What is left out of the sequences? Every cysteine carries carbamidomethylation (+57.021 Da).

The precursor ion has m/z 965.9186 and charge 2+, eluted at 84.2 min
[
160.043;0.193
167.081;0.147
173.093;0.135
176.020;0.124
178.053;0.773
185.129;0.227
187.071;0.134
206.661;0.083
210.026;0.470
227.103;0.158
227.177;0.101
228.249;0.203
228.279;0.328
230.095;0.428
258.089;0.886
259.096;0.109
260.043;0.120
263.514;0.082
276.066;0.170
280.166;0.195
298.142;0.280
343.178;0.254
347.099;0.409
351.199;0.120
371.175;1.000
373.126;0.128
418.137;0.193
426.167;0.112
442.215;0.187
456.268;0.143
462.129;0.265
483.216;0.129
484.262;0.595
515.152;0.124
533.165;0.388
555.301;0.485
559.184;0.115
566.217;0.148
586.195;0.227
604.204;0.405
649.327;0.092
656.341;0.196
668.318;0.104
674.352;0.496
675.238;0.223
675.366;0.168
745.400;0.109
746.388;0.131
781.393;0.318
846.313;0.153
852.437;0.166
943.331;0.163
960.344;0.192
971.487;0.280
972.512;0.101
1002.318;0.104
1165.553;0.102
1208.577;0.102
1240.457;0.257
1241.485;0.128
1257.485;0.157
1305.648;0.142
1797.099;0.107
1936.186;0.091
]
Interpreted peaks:
m/z 674.352: y6
m/z 745.400: y7
m/z 971.487: y9
m/z 187.071: b2
m/z 347.099: b3
m/z 462.129: b4
m/z 533.165: b5
m/z 604.204: b6
m/z 675.238: b7
m/z 846.313: b9
m/z 960.344: b10
m/z 1257.485: b13
m/z 173.093: y2-H2O
m/z 656.341: y6-H2O
m/z 515.152: b5-H2O
m/z 586.195: b6-H2O
m/z 943.331: b10-NH3
m/z 1240.457: b13-NH3
m/z 298.142: int PEA
m/z 371.175: int PCL
m/z 418.137: int ACDA
m/z 442.215: int APCL
m/z 484.262: int PCLL
Top hit: DACDAAANGNPEAPCLLAT
How sure: confident
Molecular formula: C77H123N23O31S2
Matched intensity: 44%
Cleavages seen: 10 of 18
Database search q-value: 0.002
Precursor neutral mass: 1929.823 Da
Peptide ends: one end was not made by the enzyme

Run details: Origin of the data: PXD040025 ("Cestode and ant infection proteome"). Material from Temnothorax nylanderi was analysed. Proteolysis: trypsin. Spectra were recorded on Q Exactive HF using HCD fragmentation.